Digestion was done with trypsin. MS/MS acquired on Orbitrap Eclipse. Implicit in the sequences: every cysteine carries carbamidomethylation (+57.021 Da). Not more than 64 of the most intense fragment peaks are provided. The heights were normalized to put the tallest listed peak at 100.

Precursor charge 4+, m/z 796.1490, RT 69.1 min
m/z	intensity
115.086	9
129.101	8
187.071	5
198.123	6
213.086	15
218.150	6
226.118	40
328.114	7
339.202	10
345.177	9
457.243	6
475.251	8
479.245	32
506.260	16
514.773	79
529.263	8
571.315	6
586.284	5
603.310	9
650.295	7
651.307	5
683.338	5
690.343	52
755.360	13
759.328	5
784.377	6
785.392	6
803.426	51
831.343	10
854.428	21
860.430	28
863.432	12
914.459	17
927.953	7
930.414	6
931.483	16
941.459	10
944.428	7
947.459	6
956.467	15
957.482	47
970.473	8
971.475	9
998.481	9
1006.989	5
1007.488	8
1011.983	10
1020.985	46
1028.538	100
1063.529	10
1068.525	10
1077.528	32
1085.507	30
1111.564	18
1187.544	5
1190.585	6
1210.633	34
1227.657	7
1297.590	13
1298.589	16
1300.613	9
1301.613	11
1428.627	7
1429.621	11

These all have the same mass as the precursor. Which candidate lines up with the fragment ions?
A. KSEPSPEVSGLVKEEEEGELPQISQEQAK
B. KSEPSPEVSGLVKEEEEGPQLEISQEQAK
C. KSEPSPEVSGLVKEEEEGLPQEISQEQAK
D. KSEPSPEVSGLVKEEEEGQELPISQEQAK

Final answer: A, KSEPSPEVSGLVKEEEEGELPQISQEQAK.

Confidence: 99%
Peak assignments: y9+ at 1028.538; y9++ at 514.773; y6+ at 690.343; y7+ at 803.426; b19++ at 1020.985; int. PQ at 226.118; b12+ at 1210.633; b20++ at 1077.528; b24+++ at 860.430; b8+ at 854.428; b11+ at 1111.564; y8-NH3+ at 914.459; y8+ at 931.483; y9-NH3++ at 506.260; b18++ at 956.467; b7+ at 755.360; b16++ at 863.432; b20-H2O++ at 1068.525; int. LPQ at 339.202; b19-H2O++ at 1011.983; b9+ at 941.459; b3+ at 345.177; y5+ at 603.310; b10+ at 998.481; b5+ at 529.263; y1-H2O+ at 129.101; y4+ at 475.251; b17++ at 927.953; y4-H2O+ at 457.243; b2-H2O+ at 198.123; b18-H2O++ at 947.459; y10++ at 571.315; y14-H2O++ at 784.377; y2+ at 218.150; int. PQISQE at 683.338; int. EG at 187.071; y5-NH3+ at 586.284
Likely also present: AGRPLCESVDPDMPPLSCEVR (3+, m/z 795.71): y5+ at 650.295; y8+ at 957.482; b9+ at 970.473; b10+ at 1085.507; b12+ at 1297.590; y11+ at 1300.613; b13+ at 1428.627